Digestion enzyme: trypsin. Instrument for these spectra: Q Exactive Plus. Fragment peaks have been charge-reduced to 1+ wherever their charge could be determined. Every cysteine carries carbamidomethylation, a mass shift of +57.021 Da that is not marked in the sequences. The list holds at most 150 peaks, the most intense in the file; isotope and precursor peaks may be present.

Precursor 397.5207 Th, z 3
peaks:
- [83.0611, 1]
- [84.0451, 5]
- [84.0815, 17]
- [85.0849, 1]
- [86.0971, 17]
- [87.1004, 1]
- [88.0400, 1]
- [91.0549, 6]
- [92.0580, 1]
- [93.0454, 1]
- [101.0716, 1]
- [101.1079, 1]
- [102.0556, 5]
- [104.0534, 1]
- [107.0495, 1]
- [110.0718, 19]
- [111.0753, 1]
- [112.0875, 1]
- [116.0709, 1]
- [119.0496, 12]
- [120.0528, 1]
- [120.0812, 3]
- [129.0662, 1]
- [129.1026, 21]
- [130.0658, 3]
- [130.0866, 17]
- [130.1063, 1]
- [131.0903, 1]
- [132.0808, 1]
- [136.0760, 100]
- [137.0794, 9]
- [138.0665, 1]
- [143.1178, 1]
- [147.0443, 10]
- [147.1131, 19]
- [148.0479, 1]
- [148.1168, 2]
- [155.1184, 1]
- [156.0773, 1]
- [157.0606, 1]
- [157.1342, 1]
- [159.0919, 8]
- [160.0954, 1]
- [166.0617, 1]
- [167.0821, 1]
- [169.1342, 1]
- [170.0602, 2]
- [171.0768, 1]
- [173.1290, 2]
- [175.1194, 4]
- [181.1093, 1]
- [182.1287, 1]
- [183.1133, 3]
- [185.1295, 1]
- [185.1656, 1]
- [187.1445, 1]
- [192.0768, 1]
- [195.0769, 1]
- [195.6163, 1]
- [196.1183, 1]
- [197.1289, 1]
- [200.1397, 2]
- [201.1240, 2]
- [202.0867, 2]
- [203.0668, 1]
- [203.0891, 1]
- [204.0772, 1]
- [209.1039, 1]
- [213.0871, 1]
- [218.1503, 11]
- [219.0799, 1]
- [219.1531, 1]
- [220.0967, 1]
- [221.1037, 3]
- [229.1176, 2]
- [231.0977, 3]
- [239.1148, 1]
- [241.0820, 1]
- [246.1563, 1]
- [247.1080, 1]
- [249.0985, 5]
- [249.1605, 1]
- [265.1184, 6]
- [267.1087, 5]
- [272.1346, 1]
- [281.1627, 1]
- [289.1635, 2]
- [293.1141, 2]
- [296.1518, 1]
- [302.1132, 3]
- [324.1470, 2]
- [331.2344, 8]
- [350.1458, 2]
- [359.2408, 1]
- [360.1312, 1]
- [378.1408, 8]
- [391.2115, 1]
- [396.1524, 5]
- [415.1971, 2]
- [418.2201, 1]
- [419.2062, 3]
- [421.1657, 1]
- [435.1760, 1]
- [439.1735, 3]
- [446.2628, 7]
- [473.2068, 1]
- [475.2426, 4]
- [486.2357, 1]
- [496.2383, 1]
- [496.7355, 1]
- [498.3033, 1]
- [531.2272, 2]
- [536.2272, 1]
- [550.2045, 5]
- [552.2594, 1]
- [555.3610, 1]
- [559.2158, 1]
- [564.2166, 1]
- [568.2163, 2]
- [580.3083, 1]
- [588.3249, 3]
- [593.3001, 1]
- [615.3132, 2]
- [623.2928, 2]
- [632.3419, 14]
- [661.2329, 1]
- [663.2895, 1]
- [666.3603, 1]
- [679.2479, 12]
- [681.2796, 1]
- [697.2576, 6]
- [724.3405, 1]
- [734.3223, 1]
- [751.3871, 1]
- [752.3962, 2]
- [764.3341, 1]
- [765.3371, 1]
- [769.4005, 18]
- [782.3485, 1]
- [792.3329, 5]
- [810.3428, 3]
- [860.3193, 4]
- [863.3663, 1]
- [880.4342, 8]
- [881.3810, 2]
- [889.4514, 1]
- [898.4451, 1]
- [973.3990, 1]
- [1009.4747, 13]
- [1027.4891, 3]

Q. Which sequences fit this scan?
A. YEEHWDLAK
Assignment confidence: 0.99
Alternative assignments: none close

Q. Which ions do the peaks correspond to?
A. 84.0451 immonium E-H2O, 84.0815 immonium K-NH3, 85.0849 immonium K-NH3 M+1, 86.0971 immonium L/I, 87.1004 immonium L/I M+1, 88.0400 immonium D, 101.1079 immonium K, 102.0556 immonium E, 110.0718 immonium H, 111.0753 immonium H M+1, 129.1026 y1-H2O, 130.0866 y1-NH3, 130.1063 y1-H2O M+1, 131.0903 y1-NH3 M+1, 136.0760 immonium Y, 137.0794 immonium Y M+1, 147.1131 y1, 148.1168 y1 M+1, 157.1342 int LA-CO, 159.0919 immonium W, 160.0954 immonium W M+1, 185.1295 int LA, 200.1397 y2-H2O, 201.1240 y2-NH3, 218.1503 y2, 219.1531 y2 M+1, 229.1176 int DL, 239.1148 int EH-CO, 249.0985 int EH-H2O, 265.1184 a2, 267.1087 int EH, 293.1141 b2, 296.1518 int HW-CO, 302.1132 int WD, 324.1470 int HW, 331.2344 y3, 378.1408 int EEH-H2O, 396.1524 int EEH, 415.1971 int WDL, 439.1735 int HWD, 446.2628 y4, 486.2357 int WDLA, 552.2594 int HWDL, 559.2158 b4, 568.2163 int EHWD, 615.3132 y5-NH3, 632.3419 y5, 751.3871 y6-H2O, 769.4005 y6, 860.3193 b6, 880.4342 y7-H2O, 898.4451 y7, 973.3990 b7, 1009.4747 y8-H2O, 1027.4891 y8

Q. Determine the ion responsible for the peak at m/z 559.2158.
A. m/z 559.2158 is due to b4, that is, the first 4 residues (YEEH), charge 1+.

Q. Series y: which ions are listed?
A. y1, y2, y3, y4, y5, y6, y7 and y8.

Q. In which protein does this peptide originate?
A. Phenylalanine--tRNA ligase beta subunit (pheT, A0A4Q2E862), residues 601 to 609; the same sequence is also encoded elsewhere (other genes: 1).

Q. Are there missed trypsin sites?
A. Zero missed sites.